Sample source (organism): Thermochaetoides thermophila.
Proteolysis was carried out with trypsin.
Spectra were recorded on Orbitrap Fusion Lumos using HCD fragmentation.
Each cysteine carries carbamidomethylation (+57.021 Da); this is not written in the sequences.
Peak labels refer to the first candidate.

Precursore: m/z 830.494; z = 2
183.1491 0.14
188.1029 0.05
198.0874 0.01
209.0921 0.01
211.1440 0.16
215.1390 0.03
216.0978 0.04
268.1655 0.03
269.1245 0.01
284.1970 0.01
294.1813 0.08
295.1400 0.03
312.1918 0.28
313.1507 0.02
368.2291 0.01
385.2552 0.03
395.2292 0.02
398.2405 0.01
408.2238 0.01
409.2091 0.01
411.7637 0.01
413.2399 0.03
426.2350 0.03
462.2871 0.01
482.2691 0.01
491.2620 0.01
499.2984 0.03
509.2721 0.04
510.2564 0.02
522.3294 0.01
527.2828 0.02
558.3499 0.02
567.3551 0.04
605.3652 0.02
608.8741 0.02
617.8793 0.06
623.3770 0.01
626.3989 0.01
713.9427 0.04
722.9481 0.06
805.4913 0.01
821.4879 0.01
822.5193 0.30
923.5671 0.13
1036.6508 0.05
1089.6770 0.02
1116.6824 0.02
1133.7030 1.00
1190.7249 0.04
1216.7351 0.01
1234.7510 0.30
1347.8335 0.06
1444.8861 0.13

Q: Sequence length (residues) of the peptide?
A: The peptide has 15 residues.

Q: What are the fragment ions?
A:
* 1133.7030 = y(10)
* 1234.7510 = y(11)
* 822.5193 = y(7)
* 312.1918 = int(TPI)
* 211.1440 = int(PI)
* 183.1491 = int(PI-CO)
* 1444.8861 = y(13)
* 923.5671 = y(8)
* 294.1813 = int(TPI-H2O)
* 1347.8335 = y(12)
* 617.8793 = y(11)²⁺
* 722.9481 = y(13)²⁺
* 188.1029 = a(2)
* 1036.6508 = y(9)
* 216.0978 = b(2)
* 713.9427 = y(13)-H2O²⁺
* 567.3551 = y(10)²⁺
* 509.2721 = b(5)-H2O
* 499.2984 = y(4)
* 413.2399 = int(TPIT)
* 215.1390 = int(IT)
* 295.1400 = b(3)-H2O
* 385.2552 = y(3)
* 426.2350 = b(4)
* 527.2828 = b(5)
* 313.1507 = b(3)
* 608.8741 = y(11)-H2O²⁺
* 558.3499 = y(10)-H2O²⁺
* 1116.6824 = y(10)-NH3
* 510.2564 = b(5)-NH3
* 522.3294 = int(PITPL)
* 623.3770 = int(PITPLT)
* 408.2238 = b(4)-H2O
* 411.7637 = y(7)²⁺
* 462.2871 = y(8)²⁺
* 821.4879 = parent-H2O²⁺
* 482.2691 = y(4)-NH3
* 409.2091 = b(4)-NH3
* 1216.7351 = y(11)-H2O
* 805.4913 = y(7)-NH3
* 198.0874 = b(2)-H2O
* 398.2405 = a(4)
* 368.2291 = y(3)-NH3

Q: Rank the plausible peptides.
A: NTPITPLTPLINPLR 99%